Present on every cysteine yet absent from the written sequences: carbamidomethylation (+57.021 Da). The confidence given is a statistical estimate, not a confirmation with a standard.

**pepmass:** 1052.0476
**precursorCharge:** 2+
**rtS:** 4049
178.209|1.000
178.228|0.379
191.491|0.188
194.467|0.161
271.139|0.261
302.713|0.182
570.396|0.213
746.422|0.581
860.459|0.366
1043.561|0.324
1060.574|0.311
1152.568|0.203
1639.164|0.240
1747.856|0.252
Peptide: LK[GG]AMDQEITVNPQFVQK [0.90]
Theoretical neutral mass: 2102.0830 Da; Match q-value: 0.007; From protein: COP9 signalosome complex subunit 3 (COPS3, Q9UNS2); Protein positions: 390-406; Protein's organism: Homo sapiens; Precursor neutral mass: 2102.081 Da
Peak assignments: 746.422 is y6, 860.459 is y7, 1043.561 is y9-NH3, 1060.574 is y9, 1747.856 is y15

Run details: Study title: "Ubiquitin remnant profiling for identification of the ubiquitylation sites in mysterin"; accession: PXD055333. Derived from Homo sapiens. Sample details: strain: HEK293T; material: cells; extract: K-ε-GG ubiquitin remnant peptide enrichment. Proteins were proteolysed with trypsin. The peptide ions were fragmented by HCD; the mass spectrometer was Orbitrap Fusion Lumos.